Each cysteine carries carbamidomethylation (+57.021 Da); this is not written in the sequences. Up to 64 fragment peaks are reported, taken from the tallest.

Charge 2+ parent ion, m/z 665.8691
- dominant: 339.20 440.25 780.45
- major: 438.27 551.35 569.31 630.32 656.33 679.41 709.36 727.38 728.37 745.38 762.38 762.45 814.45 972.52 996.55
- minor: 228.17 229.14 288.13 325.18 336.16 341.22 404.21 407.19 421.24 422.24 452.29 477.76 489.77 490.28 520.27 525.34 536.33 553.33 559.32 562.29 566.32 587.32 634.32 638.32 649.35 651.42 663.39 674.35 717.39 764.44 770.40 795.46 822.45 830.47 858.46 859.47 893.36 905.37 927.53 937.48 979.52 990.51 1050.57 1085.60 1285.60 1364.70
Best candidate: INLPIQTFSALN
Chance of being right: 99%
Mods: none
Theoretical neutral mass: 1329.7293 Da
Backbone bonds with an ion: 7 of 11
Source protein: Desmin (Des, P31001)
Residues: 415-426
Organism: Mus musculus
Specificity: one end was not made by the enzyme
Assigned peaks:
339.20,internal PIQ
341.22,b3
404.21,y4
421.24,b4-NH3
438.27,b4
440.25,internal PIQT
452.29,internal LPIQ
551.35,b5
587.32,internal PIQTF
634.32,y6-H2O
651.42,a6
674.35,internal PIQTFS
679.41,b6
762.38,y7-H2O
762.45,b7-H2O
780.45,b7
927.53,b8
990.51,y9
996.55,b9-H2O
1085.60,b10

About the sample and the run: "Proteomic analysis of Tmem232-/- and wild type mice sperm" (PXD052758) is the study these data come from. Species: Mus musculus. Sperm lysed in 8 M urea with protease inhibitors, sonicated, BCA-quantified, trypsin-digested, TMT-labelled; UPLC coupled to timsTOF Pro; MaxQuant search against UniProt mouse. The proteins underwent trypsin digestion. The mass spectrometer was timsTOF Pro. The software merged each recognised isotope cluster into one peak at charge 1.